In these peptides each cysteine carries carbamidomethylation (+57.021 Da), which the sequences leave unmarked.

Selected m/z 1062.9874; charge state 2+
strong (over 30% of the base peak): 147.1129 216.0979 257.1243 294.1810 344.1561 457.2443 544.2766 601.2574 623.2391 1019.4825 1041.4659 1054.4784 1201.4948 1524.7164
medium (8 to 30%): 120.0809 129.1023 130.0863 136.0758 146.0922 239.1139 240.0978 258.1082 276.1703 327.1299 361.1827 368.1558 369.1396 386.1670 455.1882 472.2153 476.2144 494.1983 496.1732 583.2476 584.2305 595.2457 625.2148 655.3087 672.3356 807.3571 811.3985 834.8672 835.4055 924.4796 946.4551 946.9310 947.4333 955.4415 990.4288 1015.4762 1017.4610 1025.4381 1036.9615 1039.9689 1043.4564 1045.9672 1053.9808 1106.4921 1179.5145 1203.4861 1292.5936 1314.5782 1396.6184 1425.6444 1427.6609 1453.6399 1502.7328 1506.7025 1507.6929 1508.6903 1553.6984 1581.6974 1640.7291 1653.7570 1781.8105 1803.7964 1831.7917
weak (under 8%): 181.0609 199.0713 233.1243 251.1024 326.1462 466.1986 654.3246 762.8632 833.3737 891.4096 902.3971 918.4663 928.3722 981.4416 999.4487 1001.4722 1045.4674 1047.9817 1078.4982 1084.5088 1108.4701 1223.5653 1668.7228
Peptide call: unassigned

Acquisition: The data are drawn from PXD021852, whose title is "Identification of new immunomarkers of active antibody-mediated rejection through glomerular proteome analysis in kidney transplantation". This sample is of Homo sapiens origin. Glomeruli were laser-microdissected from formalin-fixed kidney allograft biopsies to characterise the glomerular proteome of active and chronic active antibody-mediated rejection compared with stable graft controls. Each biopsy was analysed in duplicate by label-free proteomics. Experimental condition: material: laser-microdissected glomeruli from FFPE kidney allograft biopsy. Proteins were proteolysed with trypsin. Acquisition was done on Orbitrap Fusion Lumos.